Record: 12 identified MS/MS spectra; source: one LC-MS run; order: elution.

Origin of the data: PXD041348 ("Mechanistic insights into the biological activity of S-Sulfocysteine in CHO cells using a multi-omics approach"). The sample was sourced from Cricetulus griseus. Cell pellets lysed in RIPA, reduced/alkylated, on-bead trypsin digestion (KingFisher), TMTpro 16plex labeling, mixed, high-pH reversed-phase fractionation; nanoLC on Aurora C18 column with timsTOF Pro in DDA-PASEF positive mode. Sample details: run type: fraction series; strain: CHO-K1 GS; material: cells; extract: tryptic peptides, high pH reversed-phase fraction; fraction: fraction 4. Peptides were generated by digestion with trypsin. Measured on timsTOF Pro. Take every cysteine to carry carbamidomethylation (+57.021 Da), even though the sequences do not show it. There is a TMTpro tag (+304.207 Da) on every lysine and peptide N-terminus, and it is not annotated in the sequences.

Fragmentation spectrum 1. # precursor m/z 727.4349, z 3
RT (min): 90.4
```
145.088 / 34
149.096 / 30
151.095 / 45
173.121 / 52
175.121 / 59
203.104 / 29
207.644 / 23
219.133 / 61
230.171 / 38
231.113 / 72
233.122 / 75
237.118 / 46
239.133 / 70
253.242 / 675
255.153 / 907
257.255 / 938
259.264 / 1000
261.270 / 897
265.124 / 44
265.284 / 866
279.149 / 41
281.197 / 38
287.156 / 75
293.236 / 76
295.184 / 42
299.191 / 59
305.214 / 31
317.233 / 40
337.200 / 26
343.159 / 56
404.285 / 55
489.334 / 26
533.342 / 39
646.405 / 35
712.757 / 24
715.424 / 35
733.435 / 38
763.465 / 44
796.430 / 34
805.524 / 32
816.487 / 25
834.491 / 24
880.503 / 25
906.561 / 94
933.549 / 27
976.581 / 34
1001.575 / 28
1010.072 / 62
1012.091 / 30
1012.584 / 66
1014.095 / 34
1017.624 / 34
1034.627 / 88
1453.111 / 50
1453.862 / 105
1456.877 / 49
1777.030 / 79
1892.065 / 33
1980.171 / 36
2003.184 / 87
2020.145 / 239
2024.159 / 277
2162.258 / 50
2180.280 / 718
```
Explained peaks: {"prec": 2180.280, "y5": 906.561, "y6": 1034.627, "y13": 1777.030, "y1": 175.121, "b1": 404.285, "b4": 733.435, "b3": 646.405, "b4-H2O": 715.424, "b12-NH3": 1892.065, "y4": 805.524, "whole tag": 305.214, "b6": 933.549, "y13-NH3++": 880.503, "b5-H2O": 816.487, "b5": 834.491}
Top candidate: VELSTVNVQTTKPR 90%
Molecular formula: C83[13C]14H168N22[15N]4O29 | Theoretical neutral mass: 2179.2822 Da | Bond coverage: 9 of 13 | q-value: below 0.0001 | Stretches of unproven order: E2-L3, N7-V8, T11-P13

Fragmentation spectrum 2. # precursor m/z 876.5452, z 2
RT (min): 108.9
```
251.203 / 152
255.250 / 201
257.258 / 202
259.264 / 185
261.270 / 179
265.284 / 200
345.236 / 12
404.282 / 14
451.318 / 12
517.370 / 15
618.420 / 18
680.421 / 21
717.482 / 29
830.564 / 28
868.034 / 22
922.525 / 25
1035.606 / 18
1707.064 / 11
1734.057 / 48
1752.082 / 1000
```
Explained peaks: {"prec": 1752.082, "b4": 717.482, "b5": 830.564, "y5": 922.525, "prec-NH3++": 868.034, "y3": 680.421, "y6": 1035.606, "b2": 517.370, "b1": 404.282, "y1": 451.318}
Top candidate: VLTVINQTQK 90%
Molecular formula: C66[13C]14H140N16[15N]4O22 | Theoretical neutral mass: 1751.0802 Da | Bond coverage: 6 of 9 | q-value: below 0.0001 | Stretches of unproven order: T3-V4, N6-Q7, T8-Q9

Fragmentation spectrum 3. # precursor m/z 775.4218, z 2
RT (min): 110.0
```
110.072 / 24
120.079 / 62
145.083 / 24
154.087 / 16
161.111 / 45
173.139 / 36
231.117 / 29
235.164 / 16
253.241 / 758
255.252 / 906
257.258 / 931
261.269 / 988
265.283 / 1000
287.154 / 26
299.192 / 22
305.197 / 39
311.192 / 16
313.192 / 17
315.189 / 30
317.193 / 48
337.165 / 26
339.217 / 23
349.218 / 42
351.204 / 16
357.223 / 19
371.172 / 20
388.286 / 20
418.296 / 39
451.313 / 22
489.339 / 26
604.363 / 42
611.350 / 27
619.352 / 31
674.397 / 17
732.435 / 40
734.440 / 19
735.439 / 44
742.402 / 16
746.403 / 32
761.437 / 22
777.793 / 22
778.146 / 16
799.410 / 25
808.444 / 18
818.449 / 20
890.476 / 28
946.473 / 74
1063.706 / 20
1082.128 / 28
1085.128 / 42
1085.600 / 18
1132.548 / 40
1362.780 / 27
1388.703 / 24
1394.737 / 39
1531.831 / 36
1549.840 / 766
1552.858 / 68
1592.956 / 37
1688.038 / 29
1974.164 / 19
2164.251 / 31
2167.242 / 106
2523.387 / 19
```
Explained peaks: {"prec": 1549.840, "y5": 946.473, "imm F": 120.079, "b3": 604.363, "y7": 1132.548, "b1": 418.296, "y2": 611.350, "b2": 489.339, "y4": 799.410, "y1": 451.313, "b5": 808.444, "y3": 742.402}
Top candidate: IADFGMCK 85%
Molecular formula: C56[13C]14H114N12[15N]4O18S2 | Theoretical neutral mass: 1548.8290 Da | Bond coverage: 7 of 7 | Stretches of unproven order: none

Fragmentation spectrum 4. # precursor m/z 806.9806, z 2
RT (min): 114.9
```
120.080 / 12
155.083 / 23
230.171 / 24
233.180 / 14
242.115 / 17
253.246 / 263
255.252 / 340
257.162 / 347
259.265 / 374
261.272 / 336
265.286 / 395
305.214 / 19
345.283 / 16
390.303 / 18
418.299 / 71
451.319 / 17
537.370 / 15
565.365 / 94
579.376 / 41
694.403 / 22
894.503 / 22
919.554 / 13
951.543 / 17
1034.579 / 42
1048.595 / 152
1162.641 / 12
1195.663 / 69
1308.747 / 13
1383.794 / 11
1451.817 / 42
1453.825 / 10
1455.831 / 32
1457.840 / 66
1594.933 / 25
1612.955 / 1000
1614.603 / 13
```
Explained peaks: {"prec": 1612.955, "y7": 1048.595, "b2": 565.365, "b1": 418.299, "y8": 1195.663, "b7": 1034.579, "y2": 579.376, "y3": 694.403, "whole tag": 305.214, "a1": 390.303, "y6": 951.543, "y1": 451.319, "a2": 537.370, "b6": 919.554, "imm F": 120.080, "b8": 1162.641}
Top candidate: LFPGSLDQK 90%
Molecular formula: C62[13C]14H123N13[15N]4O20 | Theoretical neutral mass: 1611.9481 Da | Bond coverage: 6 of 8 | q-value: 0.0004 | Stretches of unproven order: G4-L6

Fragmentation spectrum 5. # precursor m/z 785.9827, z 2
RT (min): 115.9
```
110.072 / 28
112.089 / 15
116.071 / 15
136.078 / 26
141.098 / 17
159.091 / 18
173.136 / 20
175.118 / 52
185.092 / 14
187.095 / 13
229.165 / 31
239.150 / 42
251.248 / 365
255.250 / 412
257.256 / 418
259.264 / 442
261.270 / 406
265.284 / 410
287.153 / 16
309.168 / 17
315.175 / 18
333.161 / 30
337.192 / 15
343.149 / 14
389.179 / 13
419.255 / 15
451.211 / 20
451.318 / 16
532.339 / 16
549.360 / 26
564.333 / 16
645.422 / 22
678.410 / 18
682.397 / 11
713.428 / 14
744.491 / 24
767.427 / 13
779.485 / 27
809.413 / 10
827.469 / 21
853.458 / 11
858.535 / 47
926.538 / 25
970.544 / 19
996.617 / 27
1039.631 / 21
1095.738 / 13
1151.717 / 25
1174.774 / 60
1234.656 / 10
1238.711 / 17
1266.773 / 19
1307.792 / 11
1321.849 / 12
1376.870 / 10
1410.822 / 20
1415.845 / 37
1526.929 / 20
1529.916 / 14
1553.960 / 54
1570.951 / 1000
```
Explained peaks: {"prec": 1570.951, "y1": 175.118, "b5": 858.535, "y8": 926.538, "b4": 744.491, "b3": 645.422, "y7": 827.469, "y9": 1039.631, "b2": 532.339, "b1": 419.255, "y6": 713.428}
Top candidate: NIIVNPQTVLR 90%
Molecular formula: C64[13C]7H124N18[15N]2O19 | Theoretical neutral mass: 1569.9527 Da | Bond coverage: 6 of 10 | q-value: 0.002 | Stretches of unproven order: P6-L10

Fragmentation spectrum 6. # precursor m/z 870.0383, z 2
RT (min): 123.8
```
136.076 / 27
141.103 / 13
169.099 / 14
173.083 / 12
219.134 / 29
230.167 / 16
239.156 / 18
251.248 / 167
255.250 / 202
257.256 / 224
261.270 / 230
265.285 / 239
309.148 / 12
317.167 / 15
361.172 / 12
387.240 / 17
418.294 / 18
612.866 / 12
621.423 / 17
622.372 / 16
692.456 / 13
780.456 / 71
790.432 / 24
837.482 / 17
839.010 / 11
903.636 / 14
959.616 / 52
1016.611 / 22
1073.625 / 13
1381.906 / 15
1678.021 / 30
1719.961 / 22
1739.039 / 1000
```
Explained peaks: {"b4": 780.456, "y7": 959.616, "b1": 418.294, "y3": 621.423, "y4": 692.456}
Top candidate: ISFQPAVAGIK 90%
Molecular formula: C69[13C]14H137N15[15N]4O20 | Theoretical neutral mass: 1738.0638 Da | Bond coverage: 4 of 10 | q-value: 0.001 | Stretches of unproven order: S2-Q4, P5-V7, G9-K11

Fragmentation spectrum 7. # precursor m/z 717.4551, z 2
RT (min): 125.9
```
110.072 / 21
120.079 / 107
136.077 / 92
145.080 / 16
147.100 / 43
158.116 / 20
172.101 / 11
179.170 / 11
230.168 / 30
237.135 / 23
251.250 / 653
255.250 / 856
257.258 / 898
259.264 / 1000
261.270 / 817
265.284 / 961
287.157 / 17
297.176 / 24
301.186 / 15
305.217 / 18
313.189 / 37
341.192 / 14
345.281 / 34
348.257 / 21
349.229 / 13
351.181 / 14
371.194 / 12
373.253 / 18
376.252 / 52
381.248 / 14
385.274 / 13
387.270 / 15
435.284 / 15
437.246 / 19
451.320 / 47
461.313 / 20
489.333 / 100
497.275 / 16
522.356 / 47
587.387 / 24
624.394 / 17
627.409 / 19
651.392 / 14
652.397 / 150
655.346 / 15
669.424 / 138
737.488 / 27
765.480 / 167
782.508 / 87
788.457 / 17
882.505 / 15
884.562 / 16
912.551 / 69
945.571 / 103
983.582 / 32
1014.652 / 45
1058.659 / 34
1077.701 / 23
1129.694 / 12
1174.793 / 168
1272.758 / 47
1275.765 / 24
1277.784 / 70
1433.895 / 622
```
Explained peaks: {"prec": 1433.895, "b4": 765.480, "b3": 652.397, "y3": 669.424, "imm F": 120.079, "y5": 945.571, "b2": 489.333, "imm Y": 136.077, "y4": 782.508, "b5": 912.551, "b1": 376.252, "y1": 451.320, "y2": 522.356, "y6": 1058.659, "b6": 983.582, "a4": 737.488, "a1": 348.257}
Top candidate: AIYIFAK 99%
Molecular formula: C58[13C]14H114N10[15N]4O15 | Theoretical neutral mass: 1432.8939 Da | Bond coverage: 6 of 6 | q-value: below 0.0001 | Stretches of unproven order: none

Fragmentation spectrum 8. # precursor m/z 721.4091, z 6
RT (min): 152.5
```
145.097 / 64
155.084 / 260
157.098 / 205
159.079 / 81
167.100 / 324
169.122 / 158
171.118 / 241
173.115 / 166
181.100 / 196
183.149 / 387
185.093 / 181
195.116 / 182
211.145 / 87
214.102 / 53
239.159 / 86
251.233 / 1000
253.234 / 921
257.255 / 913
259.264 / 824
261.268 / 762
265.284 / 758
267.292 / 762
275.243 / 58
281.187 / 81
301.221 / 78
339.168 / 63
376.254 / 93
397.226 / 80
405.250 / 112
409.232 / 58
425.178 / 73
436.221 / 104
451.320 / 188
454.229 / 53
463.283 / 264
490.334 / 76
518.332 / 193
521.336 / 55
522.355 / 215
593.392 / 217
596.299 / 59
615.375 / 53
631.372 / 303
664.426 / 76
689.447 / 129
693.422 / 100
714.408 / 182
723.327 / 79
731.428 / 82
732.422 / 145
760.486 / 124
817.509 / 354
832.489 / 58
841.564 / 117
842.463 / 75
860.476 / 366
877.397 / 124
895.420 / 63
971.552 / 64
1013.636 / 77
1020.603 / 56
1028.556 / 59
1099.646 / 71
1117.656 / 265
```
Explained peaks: {"b6": 860.476, "b4": 631.372, "y9": 1117.656, "b2": 463.283, "y3": 593.392, "y2": 522.355, "y1": 451.320, "b5-H2O": 714.408, "b5": 732.422, "b1": 376.254, "y4": 664.426, "b6-H2O": 842.463, "y9-H2O": 1099.646, "a6": 832.489, "y8": 1020.603}
Top candidate: ASPATQPPPLLPPSATGPDATVVGSAPTPLLPPSATAAAK 90%
Molecular formula: C183[13C]14H322N44[15N]4O59 | Theoretical neutral mass: 4322.4023 Da | Bond coverage: 11 of 39 | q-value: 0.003 | Stretches of unproven order: P3-A4, P7-L31, P33-T36

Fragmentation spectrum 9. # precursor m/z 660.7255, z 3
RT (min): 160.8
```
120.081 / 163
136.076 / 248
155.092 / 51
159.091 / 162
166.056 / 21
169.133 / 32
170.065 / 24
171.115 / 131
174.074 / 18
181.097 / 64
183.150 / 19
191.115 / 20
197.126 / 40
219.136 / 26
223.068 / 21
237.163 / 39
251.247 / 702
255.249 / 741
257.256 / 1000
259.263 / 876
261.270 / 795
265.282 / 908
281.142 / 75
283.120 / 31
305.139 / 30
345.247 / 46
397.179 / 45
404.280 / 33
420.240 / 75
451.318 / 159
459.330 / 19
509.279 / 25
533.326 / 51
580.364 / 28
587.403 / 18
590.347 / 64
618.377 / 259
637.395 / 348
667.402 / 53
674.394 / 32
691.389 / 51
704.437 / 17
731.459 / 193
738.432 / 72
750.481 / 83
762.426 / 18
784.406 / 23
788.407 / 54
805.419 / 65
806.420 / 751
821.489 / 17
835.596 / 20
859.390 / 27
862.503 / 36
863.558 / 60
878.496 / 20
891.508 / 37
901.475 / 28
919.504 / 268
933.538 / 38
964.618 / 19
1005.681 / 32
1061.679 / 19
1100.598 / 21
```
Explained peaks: {"b5": 806.420, "y2": 637.395, "b6": 919.504, "imm W": 159.091, "y1": 451.318, "y3": 750.481, "b1": 420.240, "b3": 590.347, "y4": 863.558, "b5-H2O": 788.407, "b4": 691.389, "b2": 533.326, "a6": 891.508, "y6": 1061.679, "y5": 964.618}
Top candidate: DIGTDLPTLLWK 99%
Molecular formula: C80[13C]14H152N16[15N]4O25 | Theoretical neutral mass: 1979.1589 Da | Bond coverage: 11 of 11 | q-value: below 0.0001 | Stretches of unproven order: none
Likely interfering peptide: VVDLMAYM[+15.9949]ASKE, 3+, precursor 661.03. Ions: y2 580.364, b3 618.377, b4 731.459, y4 738.432, b5 862.503, b6 933.538

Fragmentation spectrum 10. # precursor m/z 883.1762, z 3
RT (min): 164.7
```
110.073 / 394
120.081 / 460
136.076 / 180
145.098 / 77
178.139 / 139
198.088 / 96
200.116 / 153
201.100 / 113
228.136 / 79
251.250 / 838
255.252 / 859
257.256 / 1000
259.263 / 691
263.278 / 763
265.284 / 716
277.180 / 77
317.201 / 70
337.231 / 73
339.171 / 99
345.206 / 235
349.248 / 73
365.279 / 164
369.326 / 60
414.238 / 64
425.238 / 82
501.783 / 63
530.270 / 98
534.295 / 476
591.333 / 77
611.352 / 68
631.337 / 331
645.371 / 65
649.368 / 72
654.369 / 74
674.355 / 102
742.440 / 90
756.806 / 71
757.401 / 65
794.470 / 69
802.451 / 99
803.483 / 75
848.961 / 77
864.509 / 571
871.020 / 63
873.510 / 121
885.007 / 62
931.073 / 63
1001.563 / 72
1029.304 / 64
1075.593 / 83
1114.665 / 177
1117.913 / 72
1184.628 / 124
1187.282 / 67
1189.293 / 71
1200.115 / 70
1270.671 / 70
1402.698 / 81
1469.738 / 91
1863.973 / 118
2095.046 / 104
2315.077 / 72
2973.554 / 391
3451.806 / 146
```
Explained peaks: {"y7": 864.509, "imm H": 110.073, "b8": 1114.665, "b6": 873.510, "y5": 654.369, "b7": 1001.563}
Top candidate: QQLGAAQILQSDLLPILTQHR 90%
Molecular formula: C111[13C]7H200N32[15N]2O34 | Theoretical neutral mass: 2646.5142 Da | Bond coverage: 5 of 20 | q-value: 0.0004 | Stretches of unproven order: Q1-A6, L9-L14, P15-I16, L17-R21

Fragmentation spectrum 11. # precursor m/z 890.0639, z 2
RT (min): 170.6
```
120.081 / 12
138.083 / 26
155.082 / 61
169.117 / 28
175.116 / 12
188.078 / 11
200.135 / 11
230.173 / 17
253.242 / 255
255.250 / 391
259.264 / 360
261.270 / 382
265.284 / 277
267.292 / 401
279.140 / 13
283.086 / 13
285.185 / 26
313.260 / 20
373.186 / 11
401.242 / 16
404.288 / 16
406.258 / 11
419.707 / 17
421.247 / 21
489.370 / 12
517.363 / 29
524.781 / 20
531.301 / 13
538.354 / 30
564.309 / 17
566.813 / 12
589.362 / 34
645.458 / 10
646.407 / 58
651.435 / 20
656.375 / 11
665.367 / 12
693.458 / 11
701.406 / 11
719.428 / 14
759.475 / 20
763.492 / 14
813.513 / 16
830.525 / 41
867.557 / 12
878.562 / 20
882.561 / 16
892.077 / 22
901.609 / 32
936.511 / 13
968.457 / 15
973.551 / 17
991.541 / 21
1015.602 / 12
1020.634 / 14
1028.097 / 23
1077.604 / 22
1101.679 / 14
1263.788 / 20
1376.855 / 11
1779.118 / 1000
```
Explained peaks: {"prec": 1779.118, "b3": 646.407, "b5": 830.525, "y2": 538.354, "b2": 517.363, "y3": 651.435, "y5": 878.562, "b1": 404.288, "y7": 1020.634, "b7": 1015.602, "a2": 489.370}
Top candidate: VLELAANILSK 90%
Molecular formula: C69[13C]14H145N15[15N]4O22 | Theoretical neutral mass: 1778.1163 Da | Bond coverage: 9 of 10 | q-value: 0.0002 | Stretches of unproven order: S10-K11

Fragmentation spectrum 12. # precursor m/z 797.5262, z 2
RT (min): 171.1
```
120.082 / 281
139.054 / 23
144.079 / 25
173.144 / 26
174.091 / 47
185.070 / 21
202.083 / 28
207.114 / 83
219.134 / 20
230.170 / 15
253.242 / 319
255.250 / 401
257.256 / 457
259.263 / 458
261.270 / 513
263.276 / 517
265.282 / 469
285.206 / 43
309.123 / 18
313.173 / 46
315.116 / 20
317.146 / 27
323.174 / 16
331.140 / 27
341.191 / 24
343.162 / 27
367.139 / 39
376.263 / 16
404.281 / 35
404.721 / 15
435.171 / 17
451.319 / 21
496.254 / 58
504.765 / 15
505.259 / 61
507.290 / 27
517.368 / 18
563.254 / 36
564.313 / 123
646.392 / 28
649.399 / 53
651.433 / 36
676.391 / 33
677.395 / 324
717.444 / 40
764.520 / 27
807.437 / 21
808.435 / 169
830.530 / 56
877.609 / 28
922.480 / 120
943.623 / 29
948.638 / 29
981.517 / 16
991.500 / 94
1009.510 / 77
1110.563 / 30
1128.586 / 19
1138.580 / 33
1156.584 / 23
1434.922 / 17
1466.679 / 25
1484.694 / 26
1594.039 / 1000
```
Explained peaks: {"prec": 1594.039, "b5": 830.530, "b4": 717.444, "y3": 651.433, "b1": 404.281, "b6": 943.623, "y6": 948.638, "y5": 877.609, "y4": 764.520, "y1": 451.319, "b2": 517.368}
Top candidate: VLEALLSLK 90%
Molecular formula: C62[13C]14H134N12[15N]4O19 | Theoretical neutral mass: 1593.0362 Da | Bond coverage: 7 of 8 | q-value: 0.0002 | Stretches of unproven order: S7-L8